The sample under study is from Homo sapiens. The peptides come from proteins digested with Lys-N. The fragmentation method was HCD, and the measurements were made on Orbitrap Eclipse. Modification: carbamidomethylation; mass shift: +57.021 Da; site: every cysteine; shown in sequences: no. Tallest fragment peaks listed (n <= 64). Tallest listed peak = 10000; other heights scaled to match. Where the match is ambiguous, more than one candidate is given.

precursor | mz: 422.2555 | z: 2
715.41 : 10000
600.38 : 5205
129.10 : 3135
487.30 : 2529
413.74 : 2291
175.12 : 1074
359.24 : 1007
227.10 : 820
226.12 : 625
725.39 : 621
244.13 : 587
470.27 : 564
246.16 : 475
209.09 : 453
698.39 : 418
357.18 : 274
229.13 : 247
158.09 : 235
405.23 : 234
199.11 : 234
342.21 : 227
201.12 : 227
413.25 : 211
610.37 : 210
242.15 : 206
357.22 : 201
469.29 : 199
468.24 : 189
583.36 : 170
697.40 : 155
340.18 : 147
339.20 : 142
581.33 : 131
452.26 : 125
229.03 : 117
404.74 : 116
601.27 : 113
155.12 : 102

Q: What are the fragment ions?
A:
175.12	y1
246.16	y2
359.24	y3
487.30	y4
600.38	y5
715.41	y6
244.13	b2
357.22	b3
158.09	y1-NH3
229.13	y2-NH3
342.21	y3-NH3
469.29	y4-H2O
470.27	y4-NH3
583.36	y5-NH3
697.40	y6-H2O
698.39	y6-NH3
226.12	b2-H2O
227.10	b2-NH3
339.20	b3-H2O
340.18	b3-NH3
468.24	b4-NH3
581.33	b5-NH3
413.25	parent-H2O²⁺
413.74	parent-NH3²⁺
242.15	int(IQ)
357.18	int(DIQ)

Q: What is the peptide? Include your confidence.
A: KDIQLAR
Posterior probability: 85%
Competing matches: KDIGAIAR 5%
More than one sequence is compatible with the scan.

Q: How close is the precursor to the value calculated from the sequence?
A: The expected m/z is 422.2560, making the error -1.1 ppm.

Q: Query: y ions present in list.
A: y1, y2, y3, y4, y5 and y6.

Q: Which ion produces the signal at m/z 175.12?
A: The peak at m/z 175.12 belongs to y1, i.e. the last residue (R), charge 1+.